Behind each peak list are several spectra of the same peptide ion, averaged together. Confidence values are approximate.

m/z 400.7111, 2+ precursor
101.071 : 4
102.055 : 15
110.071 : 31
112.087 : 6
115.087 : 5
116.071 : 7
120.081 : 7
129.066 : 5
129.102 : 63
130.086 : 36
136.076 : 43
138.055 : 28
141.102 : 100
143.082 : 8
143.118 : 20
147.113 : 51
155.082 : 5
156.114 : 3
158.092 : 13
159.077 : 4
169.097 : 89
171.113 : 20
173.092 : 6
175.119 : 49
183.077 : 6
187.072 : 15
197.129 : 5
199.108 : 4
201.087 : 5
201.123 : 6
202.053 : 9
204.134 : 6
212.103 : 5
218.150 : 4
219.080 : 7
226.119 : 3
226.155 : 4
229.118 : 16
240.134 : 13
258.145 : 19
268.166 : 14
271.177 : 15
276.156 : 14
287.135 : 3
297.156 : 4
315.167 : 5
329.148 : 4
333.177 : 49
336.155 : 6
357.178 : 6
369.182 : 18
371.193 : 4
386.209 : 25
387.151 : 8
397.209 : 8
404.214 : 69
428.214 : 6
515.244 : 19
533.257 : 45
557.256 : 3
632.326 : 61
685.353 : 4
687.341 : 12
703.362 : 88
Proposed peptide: PAVEAGEK, 99%
Theoretical neutral mass: 799.4076 Da
Cleavages seen: 7 of 7
Source protein: PhoH-like protein (ybeZ, P0A9K3)
Organism: Escherichia coli
Residues the ladder does not order: none
Peak assignments:
- 147.113: y1
- 276.156: y2
- 333.177: y3
- 404.214: y4
- 533.257: y5
- 632.326: y6
- 703.362: y7
- 169.097: b2
- 268.166: b3
- 397.209: b4
- 129.102: y1-18
- 130.086: y1-17
- 258.145: y2-18
- 315.167: y3-18
- 386.209: y4-18
- 515.244: y5-18
- 685.353: y7-18
- 141.102: a2
- 101.071: AG-28 internal
- 129.066: AG internal
- 143.118: AV-28 internal
- 159.077: GE-28 internal
- 171.113: AV internal
- 173.092: EA-28 internal
- 183.077: EA-18 internal
- 187.072: GE internal
- 201.087: EA internal
- 201.123: VE-28 internal
- 229.118: VE internal
- 357.178: VEAG internal
- 371.193: AVEA internal
- 387.151: EAGE internal
- 102.055: E immonium

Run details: Source species: Escherichia coli. Method used for fragmentation: HCD.